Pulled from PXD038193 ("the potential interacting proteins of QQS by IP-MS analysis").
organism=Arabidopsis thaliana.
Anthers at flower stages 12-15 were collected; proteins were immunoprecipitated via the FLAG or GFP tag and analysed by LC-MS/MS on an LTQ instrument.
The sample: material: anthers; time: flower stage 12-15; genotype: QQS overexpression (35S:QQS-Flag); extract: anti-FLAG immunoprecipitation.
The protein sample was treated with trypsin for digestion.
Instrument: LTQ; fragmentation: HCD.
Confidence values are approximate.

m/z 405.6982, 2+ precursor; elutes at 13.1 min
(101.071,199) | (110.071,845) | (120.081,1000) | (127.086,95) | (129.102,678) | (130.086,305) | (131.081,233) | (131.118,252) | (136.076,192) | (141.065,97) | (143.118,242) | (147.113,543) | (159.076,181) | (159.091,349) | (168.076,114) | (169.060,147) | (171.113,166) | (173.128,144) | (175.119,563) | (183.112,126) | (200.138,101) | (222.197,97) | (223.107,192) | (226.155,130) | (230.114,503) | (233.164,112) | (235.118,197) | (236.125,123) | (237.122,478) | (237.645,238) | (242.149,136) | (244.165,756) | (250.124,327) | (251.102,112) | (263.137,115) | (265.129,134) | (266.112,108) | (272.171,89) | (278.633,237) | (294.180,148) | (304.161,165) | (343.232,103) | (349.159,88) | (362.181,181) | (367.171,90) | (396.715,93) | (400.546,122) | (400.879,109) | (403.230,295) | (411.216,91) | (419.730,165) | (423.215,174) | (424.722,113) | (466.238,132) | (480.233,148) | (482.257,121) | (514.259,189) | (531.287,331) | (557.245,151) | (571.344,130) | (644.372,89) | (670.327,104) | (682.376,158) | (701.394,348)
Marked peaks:
110.07	imm. H
131.08	a2
141.07	b2-H2O
159.08	b2
159.09	imm. W
230.11	y2
367.17	y3
466.24	y4
What it could be:
1. TGWVHPN, probability 0.50
2. none of these, probability 0.50